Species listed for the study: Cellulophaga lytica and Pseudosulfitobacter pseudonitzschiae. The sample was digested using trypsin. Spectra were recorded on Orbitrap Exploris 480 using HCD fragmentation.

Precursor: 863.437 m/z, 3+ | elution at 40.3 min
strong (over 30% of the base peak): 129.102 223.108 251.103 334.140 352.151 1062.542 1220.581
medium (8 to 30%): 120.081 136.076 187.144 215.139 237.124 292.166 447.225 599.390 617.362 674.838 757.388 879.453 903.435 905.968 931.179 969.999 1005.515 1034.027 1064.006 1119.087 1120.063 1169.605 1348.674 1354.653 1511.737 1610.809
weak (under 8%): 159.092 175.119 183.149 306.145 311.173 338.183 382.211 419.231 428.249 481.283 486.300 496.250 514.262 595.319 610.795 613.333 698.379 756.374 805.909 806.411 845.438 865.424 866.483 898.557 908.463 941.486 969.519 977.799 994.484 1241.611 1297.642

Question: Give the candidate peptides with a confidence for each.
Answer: SYTLGGAGASIVYKPEDFDELLSR
Posterior probability: 0.99

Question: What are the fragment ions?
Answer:
  175.12 y1
  617.36 y5
  879.45 y7
  994.48 y8
  1220.58 y10
  610.80 y10(2+)
  1348.67 y11
  674.84 y11(2+)
  1511.74 y12
  756.37 y12(2+)
  1610.81 y13
  805.91 y13(2+)
  905.97 y15(2+)
  941.49 y16(2+)
  970.00 y17(2+)
  1005.52 y18(2+)
  1034.03 y19(2+)
  1062.54 y20(2+)
  1119.09 y21(2+)
  1169.61 y22(2+)
  251.10 b2
  352.15 b3
  334.14 b3-H2O
  447.23 b4-H2O
  223.11 a2
  187.14 internal TL-CO
  215.14 internal TL
  292.17 internal YK
  120.08 imm F
  136.08 imm Y
  806.41 y13(2+) iso1

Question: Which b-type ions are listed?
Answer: b2 and b3.

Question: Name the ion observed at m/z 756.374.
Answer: The annotation at m/z 756.374 is y12(2+), which stands for the last 12 residues (YKPEDFDELLSR), charge 2+.